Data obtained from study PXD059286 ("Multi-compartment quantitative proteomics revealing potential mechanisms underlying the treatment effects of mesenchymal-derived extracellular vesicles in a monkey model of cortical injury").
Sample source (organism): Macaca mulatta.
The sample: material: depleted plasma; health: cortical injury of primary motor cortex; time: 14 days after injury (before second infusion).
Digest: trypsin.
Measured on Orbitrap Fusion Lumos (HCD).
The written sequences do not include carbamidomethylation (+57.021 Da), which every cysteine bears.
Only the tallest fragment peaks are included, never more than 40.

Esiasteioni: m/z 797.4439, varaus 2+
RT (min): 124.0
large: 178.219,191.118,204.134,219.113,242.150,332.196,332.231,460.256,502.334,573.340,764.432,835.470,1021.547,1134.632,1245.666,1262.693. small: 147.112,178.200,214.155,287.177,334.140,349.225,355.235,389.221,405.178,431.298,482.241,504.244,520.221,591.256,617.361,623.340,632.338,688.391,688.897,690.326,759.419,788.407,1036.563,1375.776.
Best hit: AFIQLWAFDAVKGK (0.99)
Modified residues: none
Mass error: +1.1 ppm
Bonds covered: 12 of 13
Neutral mass: 1592.873 Da
Order taken from the database: A1-F2
Fragment ions: y1 = 147.112; y2 = 204.134; y3 = 332.231; y4 = 431.298; y5 = 502.334; y6 = 617.361; y7 = 764.432; y8 = 835.470; y9 = 1021.547; y10 = 1134.632; y11 = 1262.693; y12 = 1375.776; y12++ = 688.391; b2 = 219.113; b3 = 332.196; b4 = 460.256; b5 = 573.340; b6 = 759.419; y11-NH3 = 1245.666; y11-NH3++ = 623.340; a2 = 191.118; IQ-CO internal = 214.155; IQ internal = 242.150; AFD internal = 334.140; IQL internal = 355.235; FIQ internal = 389.221; AFDA internal = 405.178; WAFD internal = 520.221; y12++ isotope = 688.897